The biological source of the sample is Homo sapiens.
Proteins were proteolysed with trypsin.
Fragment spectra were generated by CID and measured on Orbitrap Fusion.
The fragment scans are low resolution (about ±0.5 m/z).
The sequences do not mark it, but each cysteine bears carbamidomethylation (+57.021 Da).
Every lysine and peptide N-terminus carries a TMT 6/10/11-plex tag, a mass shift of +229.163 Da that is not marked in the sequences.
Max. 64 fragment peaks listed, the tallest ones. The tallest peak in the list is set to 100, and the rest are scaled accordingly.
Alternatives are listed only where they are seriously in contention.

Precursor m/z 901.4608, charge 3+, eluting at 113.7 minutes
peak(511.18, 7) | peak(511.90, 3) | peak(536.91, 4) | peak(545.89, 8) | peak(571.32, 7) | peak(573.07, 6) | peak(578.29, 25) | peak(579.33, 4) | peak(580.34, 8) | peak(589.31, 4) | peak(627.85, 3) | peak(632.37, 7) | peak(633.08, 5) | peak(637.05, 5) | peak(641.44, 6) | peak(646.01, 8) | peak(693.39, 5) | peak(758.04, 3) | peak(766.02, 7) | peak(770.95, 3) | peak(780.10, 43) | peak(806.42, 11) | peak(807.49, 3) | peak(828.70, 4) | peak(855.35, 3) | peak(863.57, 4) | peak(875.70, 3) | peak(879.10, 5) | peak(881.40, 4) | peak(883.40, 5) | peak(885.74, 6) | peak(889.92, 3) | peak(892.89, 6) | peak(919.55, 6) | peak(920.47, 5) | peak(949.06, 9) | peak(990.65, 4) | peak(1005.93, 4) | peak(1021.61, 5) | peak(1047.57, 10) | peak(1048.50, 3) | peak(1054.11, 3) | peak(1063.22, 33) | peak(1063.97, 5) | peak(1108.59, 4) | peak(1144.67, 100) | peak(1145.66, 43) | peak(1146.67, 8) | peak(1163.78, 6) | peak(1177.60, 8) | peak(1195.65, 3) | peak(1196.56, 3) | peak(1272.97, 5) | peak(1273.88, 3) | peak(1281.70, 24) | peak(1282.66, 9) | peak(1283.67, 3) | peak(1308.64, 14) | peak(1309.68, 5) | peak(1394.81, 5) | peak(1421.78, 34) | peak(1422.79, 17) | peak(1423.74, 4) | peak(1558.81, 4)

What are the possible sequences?
FGGGGGGSGGTSSLIHPGALLDSQSTR
Certainty: 0.99

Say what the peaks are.
578.29 y5
579.33 y5+i
641.44 y12(2+)
693.39 y6
780.10 b16(2+)
806.42 y7 or b8
863.57 b9
919.55 y8
949.06 y19(2+) or b20(2+)
990.65 y9
1021.61 b11
1047.57 y10
1048.50 y10+i
1063.22 b22(2+)
1108.59 b12
1144.67 y11
1145.66 y11+i
1163.78 y26(2+)
1177.60 b13-H2O
1195.65 b13
1196.56 b13+i
1281.70 y12
1282.66 y12+i
1308.64 b14
1309.68 b14+i
1394.81 y13
1421.78 b15
1422.79 b15+i
1558.81 b16

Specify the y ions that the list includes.
y5, y6, y8, y9, y10, y11, y12, y13 and y26.